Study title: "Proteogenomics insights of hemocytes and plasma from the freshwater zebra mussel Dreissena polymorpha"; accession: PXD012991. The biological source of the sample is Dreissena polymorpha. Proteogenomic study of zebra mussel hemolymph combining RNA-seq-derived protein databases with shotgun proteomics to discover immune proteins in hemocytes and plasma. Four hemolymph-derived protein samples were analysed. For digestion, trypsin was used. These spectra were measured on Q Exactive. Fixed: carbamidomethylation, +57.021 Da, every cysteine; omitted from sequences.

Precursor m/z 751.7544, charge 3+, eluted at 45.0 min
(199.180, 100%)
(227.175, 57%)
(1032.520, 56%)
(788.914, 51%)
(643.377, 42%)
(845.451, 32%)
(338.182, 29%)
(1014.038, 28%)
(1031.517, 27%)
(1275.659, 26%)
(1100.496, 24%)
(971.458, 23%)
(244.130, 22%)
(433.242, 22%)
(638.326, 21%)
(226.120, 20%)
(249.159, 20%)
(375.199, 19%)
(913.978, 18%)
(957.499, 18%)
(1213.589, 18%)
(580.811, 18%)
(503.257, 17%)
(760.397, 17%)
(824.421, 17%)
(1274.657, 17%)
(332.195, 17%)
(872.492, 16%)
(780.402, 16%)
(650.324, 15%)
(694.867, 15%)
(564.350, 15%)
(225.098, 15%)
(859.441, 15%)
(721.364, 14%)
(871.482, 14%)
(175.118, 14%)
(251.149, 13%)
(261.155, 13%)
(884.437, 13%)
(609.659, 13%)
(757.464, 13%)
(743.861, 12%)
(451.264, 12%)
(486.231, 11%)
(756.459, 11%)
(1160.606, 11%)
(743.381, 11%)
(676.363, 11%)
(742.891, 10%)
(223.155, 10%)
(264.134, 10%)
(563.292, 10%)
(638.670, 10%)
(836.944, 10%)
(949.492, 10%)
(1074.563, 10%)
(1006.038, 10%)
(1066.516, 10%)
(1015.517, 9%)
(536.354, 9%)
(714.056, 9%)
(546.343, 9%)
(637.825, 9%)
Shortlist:
  IILSHLGPSRLPTDHLQNGGK: 99%
PTMs: none | Theoretical neutral mass: 2252.2389 Da | Precursor error: +1.1 ppm | Intensity explained: 45% | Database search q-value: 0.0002 | From protein: Sulfotransferase domain-containing protein (DPMN_154542, A0A9D4J975) | Location: 105-125 | Precursor neutral mass: 2252.241 Da | Order not shown by the fragments: P8-L11, P12-L16, G19-K21
Labelled peaks: 199.18 a2+, 227.18 b2+, 244.13 y3-NH3+, 261.16 y3+, 338.18 int(LSH), 375.20 y4+, 451.26 int(ILSH), 486.23 y5-NH3+, 503.26 y5+, 536.35 a5+, 546.34 b5-H2O+, 564.35 b5+, 638.67 y18+++, 676.36 y19+++, 714.06 y20+++, 760.40 y14++, 780.40 y15-NH3++, 788.91 y15++, 836.94 y16-NH3++, 845.45 y16++, 913.98 y17++, 957.50 y18++, 1014.04 y19++, 1066.52 y10+
Probably co-isolated: ILDKCDLPLTGQK [z=2] - 332.20 y3+, 433.24 y4+, 643.38 y6+, 756.46 y7+, 871.48 y8+, 1031.52 y9+